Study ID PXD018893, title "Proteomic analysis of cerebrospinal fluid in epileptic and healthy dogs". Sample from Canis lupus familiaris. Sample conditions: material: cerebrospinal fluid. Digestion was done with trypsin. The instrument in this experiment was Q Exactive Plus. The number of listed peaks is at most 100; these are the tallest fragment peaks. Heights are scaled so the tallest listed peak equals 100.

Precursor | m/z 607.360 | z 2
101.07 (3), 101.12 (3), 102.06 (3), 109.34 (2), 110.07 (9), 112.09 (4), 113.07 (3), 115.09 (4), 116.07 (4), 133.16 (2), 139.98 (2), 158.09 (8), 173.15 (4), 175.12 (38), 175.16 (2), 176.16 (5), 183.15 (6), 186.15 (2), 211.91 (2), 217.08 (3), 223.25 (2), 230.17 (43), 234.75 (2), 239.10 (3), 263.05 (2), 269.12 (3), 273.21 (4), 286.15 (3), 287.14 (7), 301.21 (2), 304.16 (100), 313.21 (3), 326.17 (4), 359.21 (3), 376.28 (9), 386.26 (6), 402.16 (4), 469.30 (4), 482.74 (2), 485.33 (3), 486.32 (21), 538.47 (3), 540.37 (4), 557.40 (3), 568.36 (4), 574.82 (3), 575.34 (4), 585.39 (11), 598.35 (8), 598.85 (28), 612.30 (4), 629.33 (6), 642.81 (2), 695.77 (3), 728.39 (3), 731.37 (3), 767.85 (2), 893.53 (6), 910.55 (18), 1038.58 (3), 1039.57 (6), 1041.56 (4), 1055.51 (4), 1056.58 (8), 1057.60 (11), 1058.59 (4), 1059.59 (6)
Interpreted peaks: 175.12 [y1], 304.16 [y2], 629.33 [y5], 728.39 [y6], 486.32 [b2], 585.39 [b3], 910.55 [b6], 158.09 [y1-NH3], 286.15 [y2-H2O], 287.14 [y2-NH3], 402.16 [y3-NH3], 612.30 [y5-NH3], 469.30 [b2-NH3], 568.36 [b3-NH3], 893.53 [b6-NH3], 101.07 [a1], 557.40 [a3], 598.35 [parent-H2O 2+], 598.85 [parent-NH3 2+], 326.17 [int PID], 102.06 [E immonium], 112.09 [R-NH3 immonium], 230.17 [whole tag]
Peptide call: QK[TMT6plex]VPIDER (0.95)
Mods: a TMT 6/10/11-plex tag on K2
Monoisotopic mass: 1212.7029 Da
Cleavages seen: 4 of 7
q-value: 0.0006